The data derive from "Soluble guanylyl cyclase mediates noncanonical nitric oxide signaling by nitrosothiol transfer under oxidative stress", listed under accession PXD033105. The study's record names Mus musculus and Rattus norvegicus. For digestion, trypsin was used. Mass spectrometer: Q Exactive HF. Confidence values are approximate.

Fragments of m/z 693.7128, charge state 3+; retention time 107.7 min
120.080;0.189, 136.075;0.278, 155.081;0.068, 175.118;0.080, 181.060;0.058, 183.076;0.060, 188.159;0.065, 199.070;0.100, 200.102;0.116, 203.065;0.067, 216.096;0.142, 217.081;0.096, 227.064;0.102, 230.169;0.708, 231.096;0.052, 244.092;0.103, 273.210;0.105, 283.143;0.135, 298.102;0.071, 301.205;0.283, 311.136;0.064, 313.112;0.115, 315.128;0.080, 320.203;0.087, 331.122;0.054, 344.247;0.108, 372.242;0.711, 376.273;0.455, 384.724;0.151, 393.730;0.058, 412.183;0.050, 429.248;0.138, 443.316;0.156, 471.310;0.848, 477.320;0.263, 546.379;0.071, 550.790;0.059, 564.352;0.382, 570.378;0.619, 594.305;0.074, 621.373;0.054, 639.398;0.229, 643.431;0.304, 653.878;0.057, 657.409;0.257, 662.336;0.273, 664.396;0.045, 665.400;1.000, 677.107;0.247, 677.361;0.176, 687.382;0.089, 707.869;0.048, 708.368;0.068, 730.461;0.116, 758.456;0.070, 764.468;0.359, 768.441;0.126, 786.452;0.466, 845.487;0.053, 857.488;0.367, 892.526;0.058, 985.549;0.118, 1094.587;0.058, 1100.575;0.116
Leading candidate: [+229.1629]-AAVVSEAQDSQVTSTK[+229.1629] [99%]
Modifications: a TMT 6/10/11-plex tag on the N-terminus and a TMT 6/10/11-plex tag on K16
Chemical formula: C82[13C]8H153N21[15N]2O32
Monoisotopic mass: 2078.1261 Da
Bond coverage: 15 of 15
Neutral mass: 2078.117 Da
Fragment annotation:
| m/z | ion |
|---|---|
| 199.070 | internal SE-H2O |
| 200.102 | internal AQ |
| 203.065 | internal DS |
| 216.096 | internal SQ |
| 217.081 | internal SE |
| 230.169 | intact tag |
| 244.092 | internal QD |
| 273.210 | a1 |
| 301.205 | b1 |
| 313.112 | internal QDS-H2O |
| 315.128 | internal AQD |
| 331.122 | internal QDS |
| 344.247 | a2 |
| 372.242 | b2 |
| 376.273 | y1 |
| 443.316 | a3 |
| 471.310 | b3 |
| 477.320 | y2 |
| 564.352 | y3 |
| 570.378 | b4 |
| 639.398 | b5-H2O |
| 657.409 | b5 |
| 665.400 | y4 |
| 758.456 | a6 |
| 764.468 | y5 |
| 768.441 | b6-H2O |
| 786.452 | b6 |
| 857.488 | b7 |
| 892.526 | y6 |
| 985.549 | b8 |
| 1094.587 | y8 |
| 1100.575 | b9 |